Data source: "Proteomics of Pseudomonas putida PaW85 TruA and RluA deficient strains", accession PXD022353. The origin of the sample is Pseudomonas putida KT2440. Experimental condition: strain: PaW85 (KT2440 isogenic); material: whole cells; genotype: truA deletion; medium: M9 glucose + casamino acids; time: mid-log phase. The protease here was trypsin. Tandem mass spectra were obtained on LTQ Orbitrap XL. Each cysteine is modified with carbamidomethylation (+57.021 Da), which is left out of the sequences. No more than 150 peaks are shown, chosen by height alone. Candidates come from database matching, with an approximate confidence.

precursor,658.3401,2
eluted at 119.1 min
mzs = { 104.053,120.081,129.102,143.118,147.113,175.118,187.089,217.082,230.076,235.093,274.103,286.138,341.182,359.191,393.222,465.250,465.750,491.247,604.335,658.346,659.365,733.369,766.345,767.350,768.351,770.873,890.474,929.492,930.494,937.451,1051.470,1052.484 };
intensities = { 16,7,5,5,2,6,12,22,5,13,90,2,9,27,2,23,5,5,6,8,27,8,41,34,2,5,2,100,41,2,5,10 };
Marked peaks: 129.102 y1-H2O, 147.113 y1, 217.082 b2, 274.103 b3, 286.138 int(DGL), 359.191 y3-H2O, 465.250 y9++, 465.750 y9++ 13C, 491.247 y5, 604.335 y6, 733.369 y7, 929.492 y9, 930.494 y9 13C
Rank 1: TDGLPVEIGGTEK - 99%
Modified residues: none
Formula: C56H94N14O22
Share of listed intensity explained: 61%
Bond coverage: 7 of 12
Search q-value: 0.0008
Protein match: Leucine--tRNA ligase (leuS, Q88DN1)
Residues: 615-627
Precursor neutral mass: 1314.666 Da
Order not shown by the fragments: T1-D2, P5-V6, G9-E12